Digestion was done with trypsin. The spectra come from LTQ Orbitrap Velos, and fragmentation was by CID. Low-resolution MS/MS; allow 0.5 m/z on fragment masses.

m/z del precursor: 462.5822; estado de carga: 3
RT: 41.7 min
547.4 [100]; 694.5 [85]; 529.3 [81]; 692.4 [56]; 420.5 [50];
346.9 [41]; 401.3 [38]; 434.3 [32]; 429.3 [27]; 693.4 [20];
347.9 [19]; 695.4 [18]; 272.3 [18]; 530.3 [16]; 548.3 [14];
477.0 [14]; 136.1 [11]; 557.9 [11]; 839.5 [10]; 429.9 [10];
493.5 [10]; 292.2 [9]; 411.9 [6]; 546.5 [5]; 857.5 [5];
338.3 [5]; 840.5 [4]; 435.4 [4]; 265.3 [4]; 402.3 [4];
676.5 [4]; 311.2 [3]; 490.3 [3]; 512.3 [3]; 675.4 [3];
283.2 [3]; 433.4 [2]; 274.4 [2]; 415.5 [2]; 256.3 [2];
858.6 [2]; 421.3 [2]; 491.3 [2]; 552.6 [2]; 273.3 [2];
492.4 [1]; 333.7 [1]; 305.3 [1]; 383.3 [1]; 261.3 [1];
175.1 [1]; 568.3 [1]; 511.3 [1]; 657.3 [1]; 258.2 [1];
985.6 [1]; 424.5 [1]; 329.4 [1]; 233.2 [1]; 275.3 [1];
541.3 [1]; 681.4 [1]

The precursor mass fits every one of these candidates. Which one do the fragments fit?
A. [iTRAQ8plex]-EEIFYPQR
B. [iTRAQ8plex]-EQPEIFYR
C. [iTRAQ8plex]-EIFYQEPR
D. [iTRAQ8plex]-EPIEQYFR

Option C.

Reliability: confident, 99%
Fragment ions: 136.1 [imm Y]; 256.3 [y4-H2O++]; 265.3 [y4++]; 272.3 [y2]; 346.9 [y5++]; 401.3 [y3]; 402.3 [y3 M+1]; 420.5 [y6++]; 429.3 [b4++]; 434.3 [b1]; 435.4 [b1 M+1]; 477.0 [y7++]; 493.5 [b5++]; 512.3 [y4-NH3]; 529.3 [y4]; 530.3 [y4 M+1]; 547.4 [b2]; 548.3 [b2 M+1]; 557.9 [b6++]; 675.4 [y5-NH3]; 676.5 [b3-H2O]; 692.4 [y5]; 693.4 [y5 M+1]; 694.5 [b3]; 695.4 [b3 M+1]; 839.5 [y6]; 840.5 [y6 M+1]; 857.5 [b4]; 858.6 [b4 M+1]; 985.6 [b5]